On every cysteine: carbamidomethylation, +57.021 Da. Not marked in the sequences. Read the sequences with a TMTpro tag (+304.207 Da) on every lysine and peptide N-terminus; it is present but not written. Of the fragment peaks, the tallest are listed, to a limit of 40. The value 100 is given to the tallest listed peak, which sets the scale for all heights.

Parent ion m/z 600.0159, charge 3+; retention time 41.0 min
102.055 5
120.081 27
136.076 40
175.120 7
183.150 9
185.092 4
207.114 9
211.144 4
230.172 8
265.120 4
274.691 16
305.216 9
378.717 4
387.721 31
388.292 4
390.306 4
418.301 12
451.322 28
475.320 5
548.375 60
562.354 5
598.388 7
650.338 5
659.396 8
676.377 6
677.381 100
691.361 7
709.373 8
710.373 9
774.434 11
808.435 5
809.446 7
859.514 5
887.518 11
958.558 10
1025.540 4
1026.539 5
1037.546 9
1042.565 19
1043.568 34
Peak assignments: {"y1": 451.322, "y2": 548.375, "y2++": 274.691, "b1": 418.301, "b2": 475.320, "b3": 562.354, "b4": 677.381, "b5": 774.434, "b6": 887.518, "b7": 958.558, "a1": 390.306, "int. PL-CO": 183.150, "int. PL": 211.144, "imm(E)": 102.055, "imm(Y)": 136.076, "whole tag": 305.216}
Possible sequences: {"IGSDPLAYEPK": "secure, 99%"}
Calculated mass: 1797.0169 Da; Share of listed intensity explained: 58%; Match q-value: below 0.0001; Organism: Mus musculus; Observed mass: 1797.026 Da

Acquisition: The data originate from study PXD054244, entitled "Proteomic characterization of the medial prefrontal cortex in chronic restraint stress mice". The sample under study is from Mus musculus. Experimental condition: material: medial prefrontal cortex. Protease for the digest: trypsin. Spectrometer: Orbitrap Fusion Lumos.